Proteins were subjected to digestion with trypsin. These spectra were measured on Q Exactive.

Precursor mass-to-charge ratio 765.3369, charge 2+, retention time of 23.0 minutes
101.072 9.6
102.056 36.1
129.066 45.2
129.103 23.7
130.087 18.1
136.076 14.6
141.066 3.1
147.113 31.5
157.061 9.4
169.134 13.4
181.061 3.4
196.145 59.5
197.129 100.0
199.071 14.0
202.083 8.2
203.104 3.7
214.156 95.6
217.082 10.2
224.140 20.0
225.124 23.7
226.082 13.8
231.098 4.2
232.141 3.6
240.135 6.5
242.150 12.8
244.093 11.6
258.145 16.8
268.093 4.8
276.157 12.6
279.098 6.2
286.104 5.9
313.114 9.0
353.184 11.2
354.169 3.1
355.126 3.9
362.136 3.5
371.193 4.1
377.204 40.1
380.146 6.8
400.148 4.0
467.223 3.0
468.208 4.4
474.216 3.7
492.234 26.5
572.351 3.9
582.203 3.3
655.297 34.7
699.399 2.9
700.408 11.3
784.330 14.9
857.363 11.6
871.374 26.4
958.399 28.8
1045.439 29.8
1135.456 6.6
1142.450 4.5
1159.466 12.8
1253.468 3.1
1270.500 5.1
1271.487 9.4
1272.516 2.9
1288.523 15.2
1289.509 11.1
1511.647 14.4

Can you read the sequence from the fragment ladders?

From precursor m/z 765.3369 and charge 2+, the neutral mass comes to 1528.659 Da.

y series, read from the C-terminus, beginning at water plus a proton (19.018):
y1 147.113: +128.095 = K
y2 276.157: +129.044 = E
y3 377.204: +101.047 = T
y4 492.234: +115.030 = D
y5 655.297: +163.063 = Y
y6 784.330: +129.033 = E
y7 871.374: +87.044 = S
y8 958.399: +87.025 = S
y9 1045.439: +87.040 = S
y10 1159.466: +114.027 = N
y11 1288.523: +129.057 = E
Beyond the last y ion, up to the whole peptide (MH+): 241.14 = a gap that could be L/I + Q

b ions read from the N-terminal end; the starting point is a proton (1.007):
b2 242.150: +241.143 = a gap that could be L/I + Q
b3 371.193: +129.043 = E

These steps get as far as <241.143>ENSSSEYDTEK, leaving the gaps open.

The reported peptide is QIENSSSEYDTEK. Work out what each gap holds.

The gap of 241.143 is QI, calculated 241.143.
Peptide mass: 1528.653 Da (calculated).

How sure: firm, 99%
Fragment ions: a2 214.156, y3 377.204, immonium E 102.056, y5 655.297, y1 147.113, y9 1045.439, y8 958.399, y4 492.234, y7 871.374, y1-H2O 129.103, b2-NH3 225.124, b2-H2O 224.140, y1-NH3 130.087, y2-H2O 258.145, y11 1288.523, y6 784.330, immonium Y 136.076, int. SE-H2O 199.071, int. EN-H2O 226.082, b2 242.150, y10 1159.466, y2 276.157, b8-H2O 857.363, int. EN 244.093, b3-H2O 353.184, int. SE 217.082, a1 101.072, y11-NH3 1271.487, int. NS 202.083, int. SEY 380.146, b10-H2O 1135.456, int. YD 279.098, y11-H2O 1270.500, y10-NH3 1142.450, b4-NH3 468.208, int. TE 231.098, b3 371.193, int. TE-CO 203.104, y4-H2O 474.216, int. SEY-H2O 362.136, b3-NH3 354.169, b4-H2O 467.223